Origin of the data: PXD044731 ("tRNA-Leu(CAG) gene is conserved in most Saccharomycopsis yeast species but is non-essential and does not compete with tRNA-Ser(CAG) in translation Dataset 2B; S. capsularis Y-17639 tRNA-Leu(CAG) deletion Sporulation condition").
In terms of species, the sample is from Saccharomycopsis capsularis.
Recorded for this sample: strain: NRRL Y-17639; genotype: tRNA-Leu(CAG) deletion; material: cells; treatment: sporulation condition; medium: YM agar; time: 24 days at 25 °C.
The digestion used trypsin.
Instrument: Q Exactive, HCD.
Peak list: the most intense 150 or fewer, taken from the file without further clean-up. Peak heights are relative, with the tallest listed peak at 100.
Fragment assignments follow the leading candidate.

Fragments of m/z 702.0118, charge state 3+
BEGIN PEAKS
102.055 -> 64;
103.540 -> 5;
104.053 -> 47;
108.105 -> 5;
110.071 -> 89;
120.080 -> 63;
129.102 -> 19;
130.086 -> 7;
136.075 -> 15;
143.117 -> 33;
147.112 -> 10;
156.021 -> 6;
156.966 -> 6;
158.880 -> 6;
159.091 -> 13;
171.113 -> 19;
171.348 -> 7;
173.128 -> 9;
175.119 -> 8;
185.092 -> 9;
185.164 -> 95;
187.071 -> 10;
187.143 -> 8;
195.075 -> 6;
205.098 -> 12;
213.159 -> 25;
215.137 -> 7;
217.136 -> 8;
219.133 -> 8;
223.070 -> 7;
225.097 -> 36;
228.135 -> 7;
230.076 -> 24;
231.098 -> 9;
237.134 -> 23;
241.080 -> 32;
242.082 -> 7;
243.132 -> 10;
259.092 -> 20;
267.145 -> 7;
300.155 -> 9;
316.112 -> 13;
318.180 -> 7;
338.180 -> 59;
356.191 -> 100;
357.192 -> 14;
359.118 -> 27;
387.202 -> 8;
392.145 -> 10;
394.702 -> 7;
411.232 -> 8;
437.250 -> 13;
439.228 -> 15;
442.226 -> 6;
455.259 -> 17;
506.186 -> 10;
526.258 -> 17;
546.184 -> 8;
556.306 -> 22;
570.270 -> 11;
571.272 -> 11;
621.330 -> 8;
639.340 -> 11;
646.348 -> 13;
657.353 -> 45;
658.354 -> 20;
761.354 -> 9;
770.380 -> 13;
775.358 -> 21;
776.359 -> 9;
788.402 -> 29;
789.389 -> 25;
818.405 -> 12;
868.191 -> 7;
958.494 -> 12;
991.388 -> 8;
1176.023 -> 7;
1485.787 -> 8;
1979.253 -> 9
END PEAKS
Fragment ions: y2 +SI at 219.133 | y3 +H at 356.191 | y4 +V at 455.259 | y4 2+ at 228.135 | y5 +T at 556.306 | y6 +T at 657.353 | y7 2+ +M at 394.702 | y9 +GL at 958.494 | b2 +VI at 213.159 | b4 +ND at 442.226 | b7 +EFG at 775.358 | y3-H2O at 338.180 | y4-H2O at 437.250 | y6-H2O at 639.340 | y7-H2O at 770.380 | a2 at 185.164 | int. GI-CO at 143.117 | int. GI at 171.113 | int. EG at 187.071 | int. FG at 205.098 | int. IE-CO at 215.137 | int. HS at 225.097 | int. ND at 230.076 | int. EE-CO at 231.098 | int. VH at 237.134 | int. EE-H2O at 241.080 | int. IE at 243.132 | int. EE at 259.092 | int. GIE at 300.155 | int. EEG at 316.112 | int. FGI at 318.180 | int. NDE at 359.118 | int. DEF at 392.145 | int. TTVH at 439.228 | int. NDEF at 506.186 | immonium E at 102.055 | immonium M at 104.053 | immonium H at 110.071 | immonium F at 120.080 | int. EE-H2O 13C at 242.082 | y3 13C at 357.192 | y6 13C at 658.354 | b7 13C at 776.359
Suggested sequence: VINDEFGIEEGLMTTVHSI
Probability: 0.99
Calculated mass: 2103.0194 Da
Backbone bonds with an ion: 10 of 18
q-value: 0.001
From protein: Glyceraldehyde-3-phosphate dehydrogenase (DASC09_001690, A0AAV5QDP2)
Termini: one end was not made by the enzyme
Residues the ladder does not order: V1-I2, N3-D4, E5-G7, I8-E10, G11-L12, S18-I19